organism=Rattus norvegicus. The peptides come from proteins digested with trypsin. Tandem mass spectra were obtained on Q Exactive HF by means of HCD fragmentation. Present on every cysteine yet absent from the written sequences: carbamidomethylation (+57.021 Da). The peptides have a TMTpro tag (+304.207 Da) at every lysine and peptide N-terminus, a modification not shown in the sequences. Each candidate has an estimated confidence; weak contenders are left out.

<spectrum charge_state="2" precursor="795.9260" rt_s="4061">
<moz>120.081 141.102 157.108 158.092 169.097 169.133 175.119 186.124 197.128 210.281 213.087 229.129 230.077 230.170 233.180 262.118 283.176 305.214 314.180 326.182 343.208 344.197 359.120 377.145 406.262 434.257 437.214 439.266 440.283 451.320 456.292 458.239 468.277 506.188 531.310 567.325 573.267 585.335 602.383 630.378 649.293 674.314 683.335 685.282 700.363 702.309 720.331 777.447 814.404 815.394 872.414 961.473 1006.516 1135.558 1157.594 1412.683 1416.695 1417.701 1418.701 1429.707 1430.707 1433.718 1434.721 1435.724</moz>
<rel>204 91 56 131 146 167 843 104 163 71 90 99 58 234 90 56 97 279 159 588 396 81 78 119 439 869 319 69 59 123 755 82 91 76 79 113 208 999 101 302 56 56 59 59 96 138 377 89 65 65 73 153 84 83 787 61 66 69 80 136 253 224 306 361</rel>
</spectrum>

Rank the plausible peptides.
EPVFNDELPAR (confidence 99%)

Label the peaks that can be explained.
y1 175.119
y3 343.208
y4 456.292
y5 585.335
y6 700.363
y7 814.404
y8 961.473
y10 1157.594
b1 434.257
b2 531.310
b3 630.378
b4 777.447
b6 1006.516
b7 1135.558
y1-H2O 157.108
y1-NH3 158.092
y2-NH3 229.129
y3-NH3 326.182
y4-NH3 439.266
y5-H2O 567.325
y6-NH3 683.335
a1 406.262
a3 602.383
PA-CO internal 141.102
PA internal 169.097
PV-CO internal 169.133
PV internal 197.128
ND internal 230.077
FN internal 262.118
PVF internal 344.197
NDE internal 359.120
FND internal 377.145
PVFN internal 458.239
FNDE internal 506.188
PVFND internal 573.267
PVFNDE internal 702.309
immonium F 120.081
whole tag 305.214

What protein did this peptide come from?
Flavin-containing monooxygenase 3 (Fmo3, Q9EQ76), residues 281 to 291; the same sequence is also encoded elsewhere (other genes: 2).

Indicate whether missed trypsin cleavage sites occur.
No site was missed.

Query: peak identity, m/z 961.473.
You are looking at y8 at m/z 961.473, which corresponds to the last 8 residues (FNDELPAR), charge 1+.